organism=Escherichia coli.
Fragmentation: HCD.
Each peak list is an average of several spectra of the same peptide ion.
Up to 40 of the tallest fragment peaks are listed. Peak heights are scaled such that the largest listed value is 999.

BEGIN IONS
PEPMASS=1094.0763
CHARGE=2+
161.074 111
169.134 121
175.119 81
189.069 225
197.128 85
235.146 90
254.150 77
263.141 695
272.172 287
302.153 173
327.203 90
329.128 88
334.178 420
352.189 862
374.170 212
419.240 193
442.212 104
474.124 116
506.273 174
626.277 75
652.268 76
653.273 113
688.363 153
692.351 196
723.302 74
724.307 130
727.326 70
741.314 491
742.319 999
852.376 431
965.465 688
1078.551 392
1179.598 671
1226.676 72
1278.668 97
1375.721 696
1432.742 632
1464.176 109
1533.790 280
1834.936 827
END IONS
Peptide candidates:
  PVK[+27.9949]GMLTGPVTILC[+57.0215]WSFPR (prob. 0.65)
  [+27.9949]-PVKGMLTGPVTILC[+57.0215]WSFPR (prob. 0.35)
Protein match: 5-methyltetrahydropteroyltriglutamate--homocysteine methyltransferase (metE, P25665); Protein's organism: Escherichia coli
Identified fragments under the best match:
161.074	internal-GM-CO
169.134	a2
175.119	y1
189.069	internal-GM
197.128	b2
254.150	internal-GPV
272.172	y2
302.153	internal-GML
419.240	y3
506.273	y4
688.363	y11^2+
692.351	y5
852.376	y6
965.465	y7
1078.551	y8
1179.598	y9
1278.668	y10
1375.721	y11
1432.742	y12
1533.790	y13
1834.936	y16